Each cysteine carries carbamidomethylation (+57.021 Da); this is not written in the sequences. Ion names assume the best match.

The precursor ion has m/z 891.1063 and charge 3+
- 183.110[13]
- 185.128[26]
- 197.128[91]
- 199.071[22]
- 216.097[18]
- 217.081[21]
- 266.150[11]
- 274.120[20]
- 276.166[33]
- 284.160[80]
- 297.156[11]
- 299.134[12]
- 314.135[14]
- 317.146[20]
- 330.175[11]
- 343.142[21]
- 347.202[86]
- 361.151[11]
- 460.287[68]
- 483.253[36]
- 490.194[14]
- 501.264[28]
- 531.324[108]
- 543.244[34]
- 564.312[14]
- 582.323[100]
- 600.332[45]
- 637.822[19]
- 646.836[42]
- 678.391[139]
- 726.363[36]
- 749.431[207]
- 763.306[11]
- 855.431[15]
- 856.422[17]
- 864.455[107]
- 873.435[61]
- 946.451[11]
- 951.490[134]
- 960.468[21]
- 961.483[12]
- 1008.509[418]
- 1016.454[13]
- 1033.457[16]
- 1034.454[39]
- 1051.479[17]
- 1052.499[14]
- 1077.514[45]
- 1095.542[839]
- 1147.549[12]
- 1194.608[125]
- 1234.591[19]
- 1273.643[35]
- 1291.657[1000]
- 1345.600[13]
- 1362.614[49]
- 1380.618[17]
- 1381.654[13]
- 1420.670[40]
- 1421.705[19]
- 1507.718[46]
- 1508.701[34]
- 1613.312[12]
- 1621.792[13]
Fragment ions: 185.128 b_2, 197.128 int. PV, 199.071 int. SE-H2O, 216.097 int. TN, 217.081 int. SE, 266.150 int. PVS-H2O, 274.120 int. CL, 276.166 y_2, 284.160 int. PVS, 299.134 int. TNT-H2O, 314.135 int. SEP, 317.146 int. TNT, 330.175 y_3-NH3, 343.142 int. CLS-H2O, 347.202 y_3, 361.151 int. CLS, 460.287 y_4, 483.253 b_5-H2O, 490.194 int. CLSE, 501.264 b_5, 531.324 y_5, 582.323 b_6-H2O, 600.332 b_6, 637.822 y_13-NH3^2+, 678.391 y_6, 749.431 y_7, 864.455 y_8, 873.435 b_9-H2O, 951.490 y_9, 1008.509 y_10, 1034.454 b_10-NH3, 1051.479 b_10, 1095.542 y_11, 1147.549 b_11-NH3, 1194.608 y_12, 1273.643 y_13-H2O, 1291.657 y_13, 1362.614 b_13-H2O, 1507.718 y_15
Top hit: LATNTVGSFCLSEPVSGSDAFALATR 0.99
PTMs: only the fixed ones | Chemical formula: C115H183N31O40S | Theoretical neutral mass: 2670.2959 Da | Share of listed intensity explained: 89% | Taxon: Sordaria macrospora | Order not fixed by the main ion series: L1-A2, T3-T5, G7-C10, S12-E13, T25-R26

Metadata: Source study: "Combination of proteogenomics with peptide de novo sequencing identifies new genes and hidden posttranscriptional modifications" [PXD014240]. Material from Sordaria macrospora was analysed. The protease used was trypsin.